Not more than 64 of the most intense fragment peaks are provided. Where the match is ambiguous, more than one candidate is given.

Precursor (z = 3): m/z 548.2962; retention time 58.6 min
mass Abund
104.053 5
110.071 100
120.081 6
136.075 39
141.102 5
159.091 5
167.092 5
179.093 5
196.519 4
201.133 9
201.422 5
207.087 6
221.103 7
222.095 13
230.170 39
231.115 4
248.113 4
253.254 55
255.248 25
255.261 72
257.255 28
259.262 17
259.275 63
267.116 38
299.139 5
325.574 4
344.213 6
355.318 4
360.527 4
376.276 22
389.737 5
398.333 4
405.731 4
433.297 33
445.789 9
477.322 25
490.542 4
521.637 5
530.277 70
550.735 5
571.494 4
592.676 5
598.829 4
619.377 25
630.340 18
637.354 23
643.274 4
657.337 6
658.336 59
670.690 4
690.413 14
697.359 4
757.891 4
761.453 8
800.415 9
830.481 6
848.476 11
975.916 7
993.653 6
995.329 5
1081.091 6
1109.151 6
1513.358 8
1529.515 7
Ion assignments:
| m/z | ion |
|---|---|
| 376.276 | y1 +K[TMT6plex] |
| 433.297 | y2 +G |
| 619.377 | y3 +W |
| 690.413 | y4 +A |
| 761.453 | y5 +A |
| 848.476 | y6 +S |
| 344.213 | b1 +[TMT6plex]-N |
| 530.277 | b3 +AD |
| 658.336 | b4 +Q |
| 630.340 | a4 |
| 110.071 | imm. H |
| 159.091 | imm. W |
| 230.170 | intact tag |
Ranked matches:
#1 [TMT6plex]-NADQHSAAWGK[TMT6plex] (99%)
Precursor error: +2.4 ppm
Explained intensity: 40%
Cleavages seen: 9 of 10
Taxon: Mytilus galloprovincialis
Order not shown by the fragments: A2-D3

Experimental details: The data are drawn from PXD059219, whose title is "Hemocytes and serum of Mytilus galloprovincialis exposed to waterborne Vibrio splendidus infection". The sample was obtained from Mytilus galloprovincialis. Sample conditions: run type: fraction series; material: hemocytes; tmt mix: 5 control and 5 Vibrio splendidus infected pools; fraction: high pH fraction 5. Enzyme: trypsin. Acquisition instrument: LTQ Orbitrap Elite.